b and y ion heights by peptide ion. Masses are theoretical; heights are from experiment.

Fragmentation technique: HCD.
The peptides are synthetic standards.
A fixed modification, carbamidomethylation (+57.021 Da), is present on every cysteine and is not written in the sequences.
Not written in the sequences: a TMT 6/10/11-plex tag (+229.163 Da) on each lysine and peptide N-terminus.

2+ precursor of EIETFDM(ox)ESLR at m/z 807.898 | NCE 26
175.12 41 y(1)
288.20 6 y(2)
359.21 63 b(1)
375.24 36 y(3)
472.30 29 b(2)
504.28 7 y(4)
601.34 41 b(3)
651.31 64 y(5)
702.39 17 b(4)
766.34 5 y(6)
849.46 15 b(5)
964.48 100 b(6)
1014.46 12 y(8)
1111.52 5 b(7)
1143.50 10 y(9)
1240.56 11 b(8)
1256.58 13 y(10)
1327.59 5 b(9)
1440.68 6 b(10)

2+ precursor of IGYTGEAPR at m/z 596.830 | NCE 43
175.12 58 y(1)
272.17 48 y(2)
343.21 70 y(3)
343.25 38 b(1)
400.28 31 b(2)
472.25 5 y(4)
529.27 12 y(5)
563.34 31 b(3)
630.32 11 y(6)
664.39 19 b(4)
721.41 39 b(5)
793.38 9 y(7)
850.45 100 b(6)
921.49 14 b(7)

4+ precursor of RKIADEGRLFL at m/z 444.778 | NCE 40
132.10 19 y(1)
193.64 10 b(1)++
248.51 4 b(2)+++
279.17 13 y(2)
286.21 3 b(3)+++
348.23 100 b(5)+++
372.27 6 b(2)++
386.27 8 b(1)
391.24 10 b(6)+++
410.25 17 b(7)+++
428.81 3 b(3)++
462.29 12 b(8)+++
464.33 6 b(4)++
521.84 19 b(5)++
586.36 4 b(6)++
605.38 17 y(5)
614.87 13 b(7)++
734.42 28 y(6)
849.45 8 y(7)
920.48 7 y(8)

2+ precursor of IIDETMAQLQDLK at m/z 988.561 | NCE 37
343.25 72 b(1)
376.28 55 y(1)
456.34 31 b(2)
489.36 100 y(2)
571.37 77 b(3)
604.39 27 y(3)
700.41 32 b(4)
732.45 26 y(4)
801.46 37 b(5)
845.53 24 y(5)
932.50 30 b(6)
973.59 13 y(6)
1003.53 32 b(7)
1044.63 20 y(7)
1131.59 31 b(8)
1175.67 11 y(8)
1244.68 11 b(9)
1276.71 11 y(9)
1372.73 5 b(10)
1405.76 13 y(10)
1487.76 18 b(11)
1520.78 9 y(11)
1600.85 3 b(12)
1633.87 9 y(12)